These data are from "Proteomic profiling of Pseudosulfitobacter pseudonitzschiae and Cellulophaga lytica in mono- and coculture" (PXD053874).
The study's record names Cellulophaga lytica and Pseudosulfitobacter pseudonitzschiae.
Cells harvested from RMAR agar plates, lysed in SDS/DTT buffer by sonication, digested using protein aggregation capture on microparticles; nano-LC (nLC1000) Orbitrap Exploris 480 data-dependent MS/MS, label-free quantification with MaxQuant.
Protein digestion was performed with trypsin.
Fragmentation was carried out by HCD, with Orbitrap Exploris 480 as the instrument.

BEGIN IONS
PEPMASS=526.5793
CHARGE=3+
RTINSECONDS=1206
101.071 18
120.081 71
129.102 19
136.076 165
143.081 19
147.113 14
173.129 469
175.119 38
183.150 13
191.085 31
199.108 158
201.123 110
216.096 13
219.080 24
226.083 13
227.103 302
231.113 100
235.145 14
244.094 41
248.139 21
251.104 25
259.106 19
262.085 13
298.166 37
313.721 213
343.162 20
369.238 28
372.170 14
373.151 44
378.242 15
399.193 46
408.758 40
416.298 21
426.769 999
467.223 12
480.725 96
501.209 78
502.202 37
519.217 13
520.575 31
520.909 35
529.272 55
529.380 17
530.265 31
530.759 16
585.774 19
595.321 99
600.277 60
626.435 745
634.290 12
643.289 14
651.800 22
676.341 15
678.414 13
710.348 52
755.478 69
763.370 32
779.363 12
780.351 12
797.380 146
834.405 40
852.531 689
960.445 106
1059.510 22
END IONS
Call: QFNEVYSDYREK (prob. 99%)
Mods: none
Formula: C70H100N18O24
Share of listed intensity explained: 24%
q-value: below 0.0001
Protein match: Chromosome segregation protein (Celly_2408, F0RHF9)
Protein positions: 170-181
Protein's organism: Cellulophaga lytica
Measured neutral mass: 1576.716 Da
Order not fixed by the main ion series: Q1-E4, Y9-R10
Fragment ions: {"y1": 147.113, "y4": 595.321, "y4^2": 298.166, "y5": 710.348, "y6": 797.380, "y6^2": 399.193, "y7": 960.445, "y7^2": 480.725, "y8": 1059.510, "y8^2": 530.265, "b4": 519.217, "b10^2": 651.800, "y1-H2O": 129.102, "y6-H2O": 779.363, "y6-NH3": 780.351, "y9-H2O^2": 585.774, "b2-NH3": 259.106, "b3-H2O": 372.170, "b3-NH3": 373.151, "b4-H2O": 501.209, "b4-NH3": 502.202, "b5-H2O": 600.277, "a1": 101.071, "a2": 248.139, "prec-H2O^3": 520.575, "prec-NH3^3": 520.909, "int(NEV)": 343.162, "imm F": 120.081, "imm Y": 136.076}
Further peaks fit a co-eluting peptide: SIPEPILKR, charge 2, m/z 526.83; its peaks: y1 175.119, b2 201.123, y3 416.298, y4 529.380, y5 626.435, y6 755.478, y7 852.531